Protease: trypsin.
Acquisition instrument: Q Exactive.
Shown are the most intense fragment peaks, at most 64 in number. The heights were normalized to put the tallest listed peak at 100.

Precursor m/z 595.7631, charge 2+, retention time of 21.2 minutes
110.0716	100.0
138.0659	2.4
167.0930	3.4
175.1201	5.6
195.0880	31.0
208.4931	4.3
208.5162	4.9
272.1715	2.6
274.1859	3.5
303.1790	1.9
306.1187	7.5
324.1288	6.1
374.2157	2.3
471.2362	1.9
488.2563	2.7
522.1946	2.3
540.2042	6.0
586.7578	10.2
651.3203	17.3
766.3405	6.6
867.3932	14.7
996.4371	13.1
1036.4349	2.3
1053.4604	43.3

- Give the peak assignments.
  110.0716 Imm-H; 167.0930 a2; 175.1201 y1; 195.0880 b2; 303.1790 y3; 306.1187 b3-H2O; 324.1288 b3; 374.2157 y4; 471.2362 y5-NH3; 488.2563 y5; 522.1946 b5-H2O; 540.2042 b5; 586.7578 precursor-H2O++; 651.3203 y6; 766.3405 y7; 867.3932 y8; 996.4371 y9; 1036.4349 y10-NH3; 1053.4604 y10

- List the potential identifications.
  HGETDYNAAGR
Match confidence: 0.99
Next best: none

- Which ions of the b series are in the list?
  b2, b3 and b5.

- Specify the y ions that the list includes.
  y1, y3, y4, y5, y6, y7, y8, y9 and y10.

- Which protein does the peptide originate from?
  phosphoglycerate mutase (2,3-diphosphoglycerate-dependent) (RAM_34335, A0A9R0P326), residues 11 to 21.